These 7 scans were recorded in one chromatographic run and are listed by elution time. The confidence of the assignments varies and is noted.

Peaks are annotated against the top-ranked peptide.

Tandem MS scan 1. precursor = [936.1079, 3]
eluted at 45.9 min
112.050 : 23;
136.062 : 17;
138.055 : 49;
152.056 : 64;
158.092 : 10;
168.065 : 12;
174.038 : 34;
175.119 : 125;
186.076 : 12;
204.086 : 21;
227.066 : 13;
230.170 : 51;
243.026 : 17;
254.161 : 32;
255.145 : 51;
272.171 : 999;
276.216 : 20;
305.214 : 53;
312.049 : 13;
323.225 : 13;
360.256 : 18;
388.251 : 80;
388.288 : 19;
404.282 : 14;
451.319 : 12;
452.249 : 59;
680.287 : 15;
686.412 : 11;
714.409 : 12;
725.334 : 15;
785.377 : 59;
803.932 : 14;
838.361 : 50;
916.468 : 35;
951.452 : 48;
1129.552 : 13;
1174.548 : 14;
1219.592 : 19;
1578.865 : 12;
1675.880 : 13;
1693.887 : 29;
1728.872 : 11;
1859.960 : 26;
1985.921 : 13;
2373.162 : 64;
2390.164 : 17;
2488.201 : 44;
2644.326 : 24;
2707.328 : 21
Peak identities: {"175.119": "y1 +R", "272.171": "y2 +P", "785.377": "y7", "452.249": "b1 +(tmtpro)-M(ox)", "158.092": "y1-NH3", "254.161": "y2-H2O", "255.145": "y2-NH3", "951.452": "y9-H3PO4", "1728.872": "y13-H3PO4", "714.409": "b4-CH4SO", "916.468": "b6-CH4SO", "1174.548": "b8-CH4SO", "1693.887": "b10-CH4SO", "305.214": "cleaved tag"}
Top candidate: (tmtpro)-M(ox)PTQSDEEK(tmtpro)SPS(ph)PTAEDPR
Chance of being right: 70%
Alternative assignments: (tmtpro)-M(ox)PTQSDEEK(tmtpro)S(ph)PSPTAEDPR, 15%; another sequence or form, 15%
Too few site-determining ions to place the modification firmly.

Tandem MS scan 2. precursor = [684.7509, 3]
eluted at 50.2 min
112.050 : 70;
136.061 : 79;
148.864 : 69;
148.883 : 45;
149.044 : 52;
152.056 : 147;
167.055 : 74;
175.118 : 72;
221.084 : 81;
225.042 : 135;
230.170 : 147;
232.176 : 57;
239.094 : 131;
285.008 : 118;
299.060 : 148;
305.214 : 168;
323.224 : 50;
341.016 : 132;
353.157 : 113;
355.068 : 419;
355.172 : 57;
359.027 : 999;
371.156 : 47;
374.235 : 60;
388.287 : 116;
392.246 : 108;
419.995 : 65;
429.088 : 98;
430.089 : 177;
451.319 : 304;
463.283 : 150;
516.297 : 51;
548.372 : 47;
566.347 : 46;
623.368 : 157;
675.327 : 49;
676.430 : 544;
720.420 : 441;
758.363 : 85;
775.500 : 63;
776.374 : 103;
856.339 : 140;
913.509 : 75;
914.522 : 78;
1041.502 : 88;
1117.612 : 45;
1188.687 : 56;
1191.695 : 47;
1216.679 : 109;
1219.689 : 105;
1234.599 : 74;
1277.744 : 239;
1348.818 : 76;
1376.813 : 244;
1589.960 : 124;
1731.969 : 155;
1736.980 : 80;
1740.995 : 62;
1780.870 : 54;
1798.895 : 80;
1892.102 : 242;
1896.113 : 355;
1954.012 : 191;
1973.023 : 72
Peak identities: {"451.319": "y1 +K(tmtpro)", "676.430": "y3 +PQ", "775.500": "y4 +V", "1589.960": "y10", "392.246": "b1 +(tmtpro)-S", "463.283": "b2 +A", "1277.744": "b8", "1376.813": "b9 +V", "1348.818": "a9", "305.214": "cleaved tag"}
Top candidate: (tmtpro)-SAPGGGNK(tmtpro)VPQK(tmtpro)
Chance of being right: 90%
Modified residues: a TMTpro tag on the N-terminus, a TMTpro tag on K8 and a TMTpro tag on K12; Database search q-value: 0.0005; Order not shown by the fragments: P3-K8, P10-Q11

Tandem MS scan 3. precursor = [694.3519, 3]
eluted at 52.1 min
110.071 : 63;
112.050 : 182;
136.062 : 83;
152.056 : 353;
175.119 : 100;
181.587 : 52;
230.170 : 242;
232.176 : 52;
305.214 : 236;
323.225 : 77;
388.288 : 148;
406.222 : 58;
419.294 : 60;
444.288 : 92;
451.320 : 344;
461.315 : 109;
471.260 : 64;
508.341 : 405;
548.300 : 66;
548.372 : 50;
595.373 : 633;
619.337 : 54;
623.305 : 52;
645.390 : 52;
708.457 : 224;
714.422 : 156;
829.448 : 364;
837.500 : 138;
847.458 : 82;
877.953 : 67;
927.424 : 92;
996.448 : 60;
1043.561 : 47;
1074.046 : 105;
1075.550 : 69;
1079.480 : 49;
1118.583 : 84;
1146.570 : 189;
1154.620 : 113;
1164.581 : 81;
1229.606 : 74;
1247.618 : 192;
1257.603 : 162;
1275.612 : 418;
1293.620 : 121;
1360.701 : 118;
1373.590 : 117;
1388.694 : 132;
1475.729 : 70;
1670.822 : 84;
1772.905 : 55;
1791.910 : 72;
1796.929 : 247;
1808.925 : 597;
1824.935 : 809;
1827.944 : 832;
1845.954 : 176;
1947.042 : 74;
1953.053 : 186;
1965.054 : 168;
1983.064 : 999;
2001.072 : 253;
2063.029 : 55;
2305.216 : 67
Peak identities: {"451.320": "y1 +K(tmtpro)", "508.341": "y2 +G", "595.373": "y3 +S", "708.457": "y4 +L", "837.500": "y5 +E", "1154.620": "y8 +STE", "461.315": "b1 +(tmtpro)-R", "927.424": "b5", "1373.590": "b9", "714.422": "b4-H3PO4", "829.448": "b5-H3PO4", "996.448": "b6-H2O", "1146.570": "b8-H3PO4", "1275.612": "b9-H3PO4", "1388.694": "b10-H3PO4", "1475.729": "b11-H3PO4", "305.214": "cleaved tag"}
Top candidate: (tmtpro)-RPSS(ph)DSTEELSGK(tmtpro)
Chance of being right: 75%
Alternative assignments: (tmtpro)-RPS(ph)SDSTEELSGK(tmtpro), 15%; (tmtpro)-RPSSDS(ph)TEELSGK(tmtpro), 5%
Too few site-determining ions to place the modification firmly.

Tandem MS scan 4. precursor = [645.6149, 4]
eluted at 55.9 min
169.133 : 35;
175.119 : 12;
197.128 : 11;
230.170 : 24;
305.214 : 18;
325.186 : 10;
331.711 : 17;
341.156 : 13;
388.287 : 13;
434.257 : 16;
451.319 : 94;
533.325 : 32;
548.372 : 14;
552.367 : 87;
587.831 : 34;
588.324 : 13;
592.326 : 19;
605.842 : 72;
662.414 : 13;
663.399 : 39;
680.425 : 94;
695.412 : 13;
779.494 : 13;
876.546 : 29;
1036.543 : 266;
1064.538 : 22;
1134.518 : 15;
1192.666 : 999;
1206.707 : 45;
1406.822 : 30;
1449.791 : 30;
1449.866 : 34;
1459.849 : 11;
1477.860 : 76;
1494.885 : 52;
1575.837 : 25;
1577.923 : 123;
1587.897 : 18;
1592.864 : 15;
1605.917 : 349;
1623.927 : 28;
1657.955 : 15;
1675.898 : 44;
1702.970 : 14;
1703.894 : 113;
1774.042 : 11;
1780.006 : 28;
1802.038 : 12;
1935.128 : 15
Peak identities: {"451.319": "y1 +K(tmtpro)", "552.367": "y2 +T", "680.425": "y3 +Q", "779.494": "y4 +V", "876.546": "y5 +P", "1575.837": "b8", "1703.894": "b9 +Q", "662.414": "y3-H2O", "663.399": "y3-NH3", "331.711": "y3-H2O²⁺", "1206.707": "b5-H3PO4", "1406.822": "b7-H3PO4", "1477.860": "b8-H3PO4", "1605.917": "b9-H3PO4", "1702.970": "b10-H3PO4", "1802.038": "b11-H3PO4", "1675.898": "a9", "325.186": "internal QPV", "305.214": "cleaved tag"}
Top candidate: (tmtpro)-K(tmtpro)S(ph)REDLSAQPVQTK(tmtpro)
Chance of being right: 85%
Alternative assignments: (tmtpro)-K(tmtpro)SREDLS(ph)AQPVQTK(tmtpro), 15%
Too few site-determining ions to place the modification firmly.
Modified residues: a TMTpro tag on the N-terminus, a TMTpro tag on K1, phosphorylation on S2 and a TMTpro tag on K14; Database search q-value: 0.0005; Order not shown by the fragments: K1-A8

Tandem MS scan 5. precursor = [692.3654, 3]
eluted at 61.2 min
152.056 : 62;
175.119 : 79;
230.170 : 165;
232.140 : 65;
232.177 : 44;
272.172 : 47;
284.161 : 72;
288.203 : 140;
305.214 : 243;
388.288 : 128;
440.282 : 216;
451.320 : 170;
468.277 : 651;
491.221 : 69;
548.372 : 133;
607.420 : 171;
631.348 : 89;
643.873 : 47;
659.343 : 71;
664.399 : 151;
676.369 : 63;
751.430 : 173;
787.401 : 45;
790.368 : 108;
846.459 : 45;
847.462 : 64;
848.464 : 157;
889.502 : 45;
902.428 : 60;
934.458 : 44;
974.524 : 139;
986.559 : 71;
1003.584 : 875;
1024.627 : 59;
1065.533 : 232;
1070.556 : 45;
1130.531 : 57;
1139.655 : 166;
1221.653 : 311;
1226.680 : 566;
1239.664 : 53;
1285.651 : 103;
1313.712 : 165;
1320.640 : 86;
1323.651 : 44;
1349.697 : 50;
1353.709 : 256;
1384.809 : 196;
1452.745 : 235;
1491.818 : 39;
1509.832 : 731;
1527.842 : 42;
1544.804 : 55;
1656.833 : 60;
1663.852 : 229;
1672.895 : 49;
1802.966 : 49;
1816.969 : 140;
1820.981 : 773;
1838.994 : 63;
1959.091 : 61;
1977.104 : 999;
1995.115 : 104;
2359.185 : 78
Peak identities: {"451.320": "y1 +K(tmtpro)", "607.420": "y2 +R", "1003.584": "y6", "468.277": "b1 +(tmtpro)-Y", "664.399": "b3 +PV", "751.430": "b4 +S", "889.502": "y5-NH3", "986.559": "y6-NH3", "1226.680": "y9-H3PO4", "1313.712": "y10-H3PO4", "1509.832": "y12-H3PO4", "974.524": "b7-H3PO4", "440.282": "a1", "284.161": "internal PVS", "305.214": "cleaved tag"}
Top candidate: (tmtpro)-YPVSPGS(ph)PPSDRK(tmtpro)
Chance of being right: 99%
Modified residues: a TMTpro tag on the N-terminus, phosphorylation on S7 and a TMTpro tag on K13; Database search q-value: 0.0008; Order not shown by the fragments: P2-V3, P5-S7, P8-D11

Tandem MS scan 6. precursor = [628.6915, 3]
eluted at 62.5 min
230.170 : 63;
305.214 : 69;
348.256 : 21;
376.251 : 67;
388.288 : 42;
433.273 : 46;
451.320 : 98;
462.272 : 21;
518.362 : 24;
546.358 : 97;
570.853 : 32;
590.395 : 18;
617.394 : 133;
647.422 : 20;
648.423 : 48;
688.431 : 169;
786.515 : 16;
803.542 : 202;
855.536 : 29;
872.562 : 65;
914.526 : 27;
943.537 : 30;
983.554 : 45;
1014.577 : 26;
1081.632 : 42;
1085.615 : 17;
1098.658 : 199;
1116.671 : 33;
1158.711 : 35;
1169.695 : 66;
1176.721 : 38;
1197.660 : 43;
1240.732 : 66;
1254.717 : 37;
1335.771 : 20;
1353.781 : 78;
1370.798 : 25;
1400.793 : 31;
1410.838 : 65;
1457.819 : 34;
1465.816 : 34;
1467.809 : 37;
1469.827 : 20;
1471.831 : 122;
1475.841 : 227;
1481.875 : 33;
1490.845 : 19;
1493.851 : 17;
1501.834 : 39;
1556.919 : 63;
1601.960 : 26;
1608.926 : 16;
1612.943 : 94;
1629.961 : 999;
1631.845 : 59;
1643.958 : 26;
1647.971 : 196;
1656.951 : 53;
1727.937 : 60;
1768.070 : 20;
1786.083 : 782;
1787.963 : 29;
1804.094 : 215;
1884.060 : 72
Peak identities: {"451.320": "y1 +K(tmtpro)", "803.542": "y4 +PVR", "376.251": "b1 +(tmtpro)-A", "433.273": "b2 +G", "546.358": "b3 +L", "617.394": "b4 +A", "688.431": "b5 +A", "914.526": "b7 +PE", "590.395": "y2-NH3", "786.515": "y4-NH3", "872.562": "y5-H3PO4", "1098.658": "y7-H3PO4", "1169.695": "y8-H3PO4", "1240.732": "y9-H3PO4", "1410.838": "y11-H3PO4", "983.554": "b8-H3PO4", "1335.771": "b11-H3PO4", "348.256": "a1", "518.362": "a3", "1884.060": "prec", "305.214": "cleaved tag"}
Top candidate: (tmtpro)-AGLAAPES(ph)PVRK(tmtpro)
Chance of being right: 99%
Modified residues: a TMTpro tag on the N-terminus, phosphorylation on S8 and a TMTpro tag on K12; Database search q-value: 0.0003; Order not shown by the fragments: P6-E7, P9-R11

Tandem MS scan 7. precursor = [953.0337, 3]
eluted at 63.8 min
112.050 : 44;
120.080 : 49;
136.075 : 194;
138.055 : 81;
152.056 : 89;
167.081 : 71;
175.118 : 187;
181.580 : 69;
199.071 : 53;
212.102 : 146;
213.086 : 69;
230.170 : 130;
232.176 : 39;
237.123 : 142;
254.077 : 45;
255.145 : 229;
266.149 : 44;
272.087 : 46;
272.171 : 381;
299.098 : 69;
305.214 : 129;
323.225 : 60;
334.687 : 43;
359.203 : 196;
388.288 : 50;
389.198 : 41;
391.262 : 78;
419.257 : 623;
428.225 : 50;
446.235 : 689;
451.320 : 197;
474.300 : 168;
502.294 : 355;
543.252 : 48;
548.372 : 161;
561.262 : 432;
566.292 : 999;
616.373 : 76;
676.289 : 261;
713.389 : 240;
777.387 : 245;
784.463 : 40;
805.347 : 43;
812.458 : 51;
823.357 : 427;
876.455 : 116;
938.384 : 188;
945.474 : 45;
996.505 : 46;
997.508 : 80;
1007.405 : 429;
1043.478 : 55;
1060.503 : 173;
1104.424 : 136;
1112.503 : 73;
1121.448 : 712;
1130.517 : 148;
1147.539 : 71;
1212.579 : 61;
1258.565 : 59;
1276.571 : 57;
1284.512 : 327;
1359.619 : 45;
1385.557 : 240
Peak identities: {"175.118": "y1 +R", "272.171": "y2 +P", "359.203": "y3 +S", "446.235": "y4 +S", "561.262": "y5 +D", "676.289": "y6 +D", "823.357": "y7 +F", "938.384": "y8 +D", "419.257": "b1 +(tmtpro)-N", "566.292": "b2 +M(ox)", "777.387": "b4 +PN", "876.455": "b5 +V", "255.145": "y2-NH3", "428.225": "y4-H2O", "543.252": "y5-H2O", "805.347": "y7-H2O", "1007.405": "y9-H3PO4", "1121.448": "y10-H3PO4", "1284.512": "y11-H3PO4", "1385.557": "y12-H3PO4", "502.294": "b2-CH4SO", "713.389": "b4-CH4SO", "812.458": "b5-CH4SO", "945.474": "b6-H3PO4", "1060.503": "b7-H3PO4", "1147.539": "b8-H3PO4", "1276.571": "b9-H3PO4", "391.262": "a1", "212.102": "internal PN", "120.080": "imm(F)", "136.075": "imm(Y)", "305.214": "cleaved tag"}
Top candidate: (tmtpro)-NM(ox)PNVS(ph)DSETYNS(ph)DFDDSSPR
Chance of being right: 85%
Alternative assignments: (tmtpro)-NM(ox)PNVSDS(ph)ETYNS(ph)DFDDSSPR, 10%
Too few site-determining ions to place the modification firmly.
Modified residues: a TMTpro tag on the N-terminus, oxidation on M2, phosphorylation on S6 and phosphorylation on S13; Order not shown by the fragments: P3-N4, S6-S13

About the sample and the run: The sample under study is from Mus musculus. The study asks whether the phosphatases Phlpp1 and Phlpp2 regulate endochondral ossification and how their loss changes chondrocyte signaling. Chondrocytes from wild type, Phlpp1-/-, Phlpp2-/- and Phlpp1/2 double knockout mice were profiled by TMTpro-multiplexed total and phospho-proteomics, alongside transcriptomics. The sample: material: chondrocytes; extract: phosphopeptide enriched (Fe-NTA); fraction: 02. The peptides result from digestion with trypsin. Mass spectrometer used: Orbitrap Fusion Lumos.